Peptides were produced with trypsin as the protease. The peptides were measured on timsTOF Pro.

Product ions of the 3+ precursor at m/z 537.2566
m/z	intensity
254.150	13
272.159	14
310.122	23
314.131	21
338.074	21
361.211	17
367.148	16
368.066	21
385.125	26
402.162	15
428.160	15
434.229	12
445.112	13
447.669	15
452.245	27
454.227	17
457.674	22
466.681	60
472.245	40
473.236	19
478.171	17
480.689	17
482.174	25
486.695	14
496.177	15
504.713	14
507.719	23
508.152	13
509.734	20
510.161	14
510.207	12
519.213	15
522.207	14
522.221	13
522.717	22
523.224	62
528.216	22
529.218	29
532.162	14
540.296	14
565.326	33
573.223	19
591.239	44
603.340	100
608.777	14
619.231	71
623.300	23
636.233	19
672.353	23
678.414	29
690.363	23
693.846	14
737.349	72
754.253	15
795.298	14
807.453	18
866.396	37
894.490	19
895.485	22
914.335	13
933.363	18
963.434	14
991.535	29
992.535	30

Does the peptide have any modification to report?
Yes. To report: carbamidomethylation on C3.

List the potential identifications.
  HSC[Carbamidomethyl]PHPSEILGTFK - 99%

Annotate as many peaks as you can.
619.231 b5
523.224 b9^2
466.681 b8^2
591.239 a5
565.326 y5
992.535 y9 isotope
991.535 y9
678.414 y6
452.245 y4
385.125 b3
482.174 b4
310.122 b5^2
457.674 b8-H2O^2
314.131 internal PSE
894.490 y8
807.453 y7
402.162 b7^2
272.159 internal LGT
540.296 internal PSEIL
914.335 b8-H2O
434.229 y4-H2O

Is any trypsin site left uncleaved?
Count: 0.

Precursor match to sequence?
The error is -14.8 ppm, given a calculated m/z of 537.2646.

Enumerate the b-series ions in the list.
b3, b4, b5, b7, b8 and b9.

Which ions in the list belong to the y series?
y4, y5, y6, y7, y8 and y9.